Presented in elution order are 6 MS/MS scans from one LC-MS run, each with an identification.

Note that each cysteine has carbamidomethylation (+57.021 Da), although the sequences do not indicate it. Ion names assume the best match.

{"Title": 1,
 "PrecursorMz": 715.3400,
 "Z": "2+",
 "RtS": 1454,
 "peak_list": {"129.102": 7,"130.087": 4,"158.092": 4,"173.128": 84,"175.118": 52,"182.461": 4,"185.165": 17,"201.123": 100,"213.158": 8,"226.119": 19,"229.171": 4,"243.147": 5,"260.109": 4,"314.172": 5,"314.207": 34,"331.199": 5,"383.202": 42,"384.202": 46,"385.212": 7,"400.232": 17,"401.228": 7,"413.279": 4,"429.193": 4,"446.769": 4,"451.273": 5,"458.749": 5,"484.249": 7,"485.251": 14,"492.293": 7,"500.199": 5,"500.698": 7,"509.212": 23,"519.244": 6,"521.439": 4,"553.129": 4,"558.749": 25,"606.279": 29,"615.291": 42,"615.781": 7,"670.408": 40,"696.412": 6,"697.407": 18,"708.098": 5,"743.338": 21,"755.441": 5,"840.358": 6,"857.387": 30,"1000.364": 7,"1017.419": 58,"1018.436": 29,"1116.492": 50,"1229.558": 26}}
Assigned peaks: y1-NH3+ 158.09 | a2+ 173.13 | y1+ 175.12 | internal VI-CO 185.17 | b2+ 201.12 | internal VI 213.16 | b3+ 314.21 | b4+ 413.28 | y7++ 429.19 | y8-H2O++ 500.20 | y8-NH3++ 500.70 | y8++ 509.21 | y4+ 519.24 | y9++ 558.75 | y5+ 606.28 | y10++ 615.29 | y6+ 743.34 | y7-NH3+ 840.36 | y7+ 857.39 | y8+ 1017.42 | y9+ 1116.49 | y10+ 1229.56
Putative IDs: {"TVIVCNHSNTER": 0.90}
Calculated monoisotopic mass: 1428.6780 Da | Explained intensity: 65% | Backbone bonds with an ion: 8 of 11 | Organism: Saccharomyces cerevisiae

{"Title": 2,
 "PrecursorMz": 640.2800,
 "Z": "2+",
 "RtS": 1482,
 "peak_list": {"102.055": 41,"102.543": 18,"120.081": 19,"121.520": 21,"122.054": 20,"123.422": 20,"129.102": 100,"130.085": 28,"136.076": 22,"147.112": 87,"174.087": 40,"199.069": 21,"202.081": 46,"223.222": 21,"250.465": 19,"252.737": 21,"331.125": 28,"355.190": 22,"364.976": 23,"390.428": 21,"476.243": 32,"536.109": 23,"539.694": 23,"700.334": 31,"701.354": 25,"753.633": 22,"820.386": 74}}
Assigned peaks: E immonium 102.06 | y1-H2O+ 129.10 | y1-NH3+ 130.09 | y1+ 147.11 | a2+ 174.09 | b2+ 202.08 | b3+ 331.13 | y4+ 476.24 | y8+ 820.39
Putative IDs: {"NSEEGMGVNTNK": 0.90}
Calculated monoisotopic mass: 1278.5510 Da | Explained intensity: 55% | Backbone bonds with an ion: 5 of 11 | Organism: Saccharomyces cerevisiae

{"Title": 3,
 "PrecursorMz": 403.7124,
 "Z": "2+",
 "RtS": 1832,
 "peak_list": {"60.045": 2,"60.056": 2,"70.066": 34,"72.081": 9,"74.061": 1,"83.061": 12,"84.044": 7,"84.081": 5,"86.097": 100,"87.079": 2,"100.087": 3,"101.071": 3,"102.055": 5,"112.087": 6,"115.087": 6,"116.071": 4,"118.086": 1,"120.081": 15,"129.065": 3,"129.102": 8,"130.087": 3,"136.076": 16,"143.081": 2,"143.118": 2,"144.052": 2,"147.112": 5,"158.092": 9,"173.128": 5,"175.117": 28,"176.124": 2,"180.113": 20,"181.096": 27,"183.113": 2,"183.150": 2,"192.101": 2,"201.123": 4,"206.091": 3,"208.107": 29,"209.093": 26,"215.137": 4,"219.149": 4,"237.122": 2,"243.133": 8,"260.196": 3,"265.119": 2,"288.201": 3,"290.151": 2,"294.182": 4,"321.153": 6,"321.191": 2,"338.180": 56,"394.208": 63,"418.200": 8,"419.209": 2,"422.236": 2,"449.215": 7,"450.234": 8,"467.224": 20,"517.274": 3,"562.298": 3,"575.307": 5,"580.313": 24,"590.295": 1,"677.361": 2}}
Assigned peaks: V immonium 72.08 | R-NH3 immonium 112.09 | a2+ 115.09 | F immonium 120.08 | b2+ 143.08 | y1-NH3+ 158.09 | y1+ 175.12 | b3+ 290.15 | y4+ 418.20 | b6+ 517.27
Putative IDs: {"AAFVGADR": 0.90}
Calculated monoisotopic mass: 805.4083 Da | Explained intensity: 13% | Backbone bonds with an ion: 5 of 7 | Organism: Saccharomyces cerevisiae

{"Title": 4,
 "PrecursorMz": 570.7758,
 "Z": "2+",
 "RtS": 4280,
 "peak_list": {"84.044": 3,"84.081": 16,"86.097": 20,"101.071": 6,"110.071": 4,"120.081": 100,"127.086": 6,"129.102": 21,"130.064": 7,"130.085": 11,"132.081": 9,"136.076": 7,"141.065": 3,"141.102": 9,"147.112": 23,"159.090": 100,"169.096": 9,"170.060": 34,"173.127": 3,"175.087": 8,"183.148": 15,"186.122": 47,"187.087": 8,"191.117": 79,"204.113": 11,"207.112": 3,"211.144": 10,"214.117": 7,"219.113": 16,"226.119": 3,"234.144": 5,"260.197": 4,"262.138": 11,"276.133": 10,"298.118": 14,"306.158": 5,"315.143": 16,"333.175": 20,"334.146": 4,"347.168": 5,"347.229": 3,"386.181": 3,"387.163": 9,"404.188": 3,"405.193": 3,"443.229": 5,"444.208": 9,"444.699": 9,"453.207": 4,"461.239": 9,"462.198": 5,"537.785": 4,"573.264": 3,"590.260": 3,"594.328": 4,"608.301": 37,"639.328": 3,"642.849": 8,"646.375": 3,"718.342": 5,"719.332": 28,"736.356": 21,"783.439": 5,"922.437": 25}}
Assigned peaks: Q-NH3 immonium 84.04 | K-NH3 immonium 84.08 | Q immonium 101.07 | F immonium 120.08 | y1-H2O+ 129.10 | y1-NH3+ 130.09 | y1+ 147.11 | W immonium 159.09 | a2+ 191.12 | b2+ 219.11 | y2+ 262.14 | internal QF 276.13 | internal WQ 315.14 | y3+ 333.18 | internal FQA 347.17 | internal QFQ 404.19 | b3+ 405.19 | y4-H2O+ 443.23 | y4-NH3+ 444.21 | y7-NH3++ 453.21 | y4+ 461.24 | internal FQAD 462.20 | y5+ 608.30 | y6-H2O+ 718.34 | y6-NH3+ 719.33 | y6+ 736.36 | y7+ 922.44
Putative IDs: {"AFWQFQADK": 0.99}
Calculated monoisotopic mass: 1139.5400 Da | Explained intensity: 65% | Backbone bonds with an ion: 7 of 8 | Organism: Saccharomyces cerevisiae

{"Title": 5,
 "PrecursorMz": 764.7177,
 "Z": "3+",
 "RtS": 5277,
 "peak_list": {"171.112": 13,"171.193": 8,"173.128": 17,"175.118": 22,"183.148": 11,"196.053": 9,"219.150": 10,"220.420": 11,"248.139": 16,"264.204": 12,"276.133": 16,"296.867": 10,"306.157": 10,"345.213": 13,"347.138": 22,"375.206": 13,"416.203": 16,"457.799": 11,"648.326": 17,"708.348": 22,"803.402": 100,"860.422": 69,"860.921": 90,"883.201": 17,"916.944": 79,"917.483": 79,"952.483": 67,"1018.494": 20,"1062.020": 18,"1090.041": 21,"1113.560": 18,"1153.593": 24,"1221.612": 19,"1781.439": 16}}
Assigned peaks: b2+ 171.11 | y1+ 175.12 | internal GSMA 347.14 | y6+ 648.33 | y14++ 803.40 | y15++ 860.42 | y15++ iso1 860.92 | y17++ 952.48 | y20++ 1090.04 | y11+ 1221.61
Putative IDs: {"IGSMAINPMRPYEIATGSLDR": 0.90}
Calculated monoisotopic mass: 2291.1402 Da | Explained intensity: 48% | Backbone bonds with an ion: 8 of 20 | Organism: Saccharomyces cerevisiae

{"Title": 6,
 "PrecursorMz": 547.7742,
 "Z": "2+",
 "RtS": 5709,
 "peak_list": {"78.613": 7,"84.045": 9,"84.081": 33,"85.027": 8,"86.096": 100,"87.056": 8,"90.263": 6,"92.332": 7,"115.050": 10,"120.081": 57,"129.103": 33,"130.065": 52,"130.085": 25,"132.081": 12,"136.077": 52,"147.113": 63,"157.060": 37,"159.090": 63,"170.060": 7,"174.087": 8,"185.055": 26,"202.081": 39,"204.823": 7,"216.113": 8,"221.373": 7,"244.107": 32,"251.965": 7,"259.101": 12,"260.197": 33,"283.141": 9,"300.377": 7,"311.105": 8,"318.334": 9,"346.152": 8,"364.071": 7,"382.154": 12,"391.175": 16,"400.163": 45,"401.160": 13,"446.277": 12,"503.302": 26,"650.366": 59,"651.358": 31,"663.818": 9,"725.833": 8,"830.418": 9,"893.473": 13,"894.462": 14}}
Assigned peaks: K-NH3 immonium 84.08 | L/I immonium 86.10 | N immonium 87.06 | F immonium 120.08 | y1-H2O+ 129.10 | y1-NH3+ 130.09 | y1+ 147.11 | W immonium 159.09 | a2+ 174.09 | b2-NH3+ 185.06 | b2+ 202.08 | internal GW-CO 216.11 | internal GW 244.11 | b3+ 259.10 | y2+ 260.20 | internal GWF 391.18 | y3+ 446.28 | y4+ 503.30 | y5+ 650.37 | y7+ 893.47
Putative IDs: {"SNGWFGWLK": 0.99}
Calculated monoisotopic mass: 1093.5345 Da | Explained intensity: 61% | Backbone bonds with an ion: 7 of 8 | Organism: Saccharomyces cerevisiae

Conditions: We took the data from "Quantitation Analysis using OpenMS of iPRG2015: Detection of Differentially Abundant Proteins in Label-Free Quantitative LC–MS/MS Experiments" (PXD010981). The biological material was derived from Saccharomyces cerevisiae. Conditions of this sample: strain: S288c (ATCC 204508); material: tryptic digest of whole cells with spiked-in protein digests; spike-in mixture: sample 1. Proteolysis: trypsin. MS/MS on Q Exactive, fragmentation by HCD.